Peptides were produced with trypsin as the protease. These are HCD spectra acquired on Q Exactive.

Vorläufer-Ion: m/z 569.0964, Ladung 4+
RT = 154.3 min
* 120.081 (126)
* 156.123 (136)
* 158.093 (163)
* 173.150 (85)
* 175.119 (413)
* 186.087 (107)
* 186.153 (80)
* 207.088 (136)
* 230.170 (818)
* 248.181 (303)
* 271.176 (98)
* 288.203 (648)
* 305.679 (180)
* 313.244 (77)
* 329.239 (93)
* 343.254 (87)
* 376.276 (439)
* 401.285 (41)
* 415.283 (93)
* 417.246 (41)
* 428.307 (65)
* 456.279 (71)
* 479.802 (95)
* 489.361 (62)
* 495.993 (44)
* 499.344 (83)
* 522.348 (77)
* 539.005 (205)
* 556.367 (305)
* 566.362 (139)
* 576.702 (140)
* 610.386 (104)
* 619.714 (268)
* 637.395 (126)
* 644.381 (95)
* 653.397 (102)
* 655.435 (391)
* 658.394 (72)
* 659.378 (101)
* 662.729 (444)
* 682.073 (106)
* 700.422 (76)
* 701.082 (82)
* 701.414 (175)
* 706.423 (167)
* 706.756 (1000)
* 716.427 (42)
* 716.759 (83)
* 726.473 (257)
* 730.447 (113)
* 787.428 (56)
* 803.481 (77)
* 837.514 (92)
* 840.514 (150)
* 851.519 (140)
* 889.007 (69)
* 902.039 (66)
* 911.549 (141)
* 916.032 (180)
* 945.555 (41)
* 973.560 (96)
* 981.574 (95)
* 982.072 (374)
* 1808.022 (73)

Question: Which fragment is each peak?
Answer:
* 175.12 = y1
* 288.20 = y2
* 417.25 = y3
* 659.38 = y5
* 658.39 = y9^2
* 787.43 = y11^2
* 644.38 = y12^3
* 343.25 = b1
* 415.28 = b3^2
* 479.80 = b4^2
* 495.99 = b7^3
* 539.01 = b8^3
* 576.70 = b9^3
* 619.71 = b10^3
* 662.73 = b11^3
* 700.42 = b12^3
* 158.09 = y1-NH3
* 271.18 = y2-NH3
* 230.17 = whole tag

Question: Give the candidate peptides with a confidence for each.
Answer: (+229.16)-LK(+229.16)EEIGK(+229.16)ELEELR 99%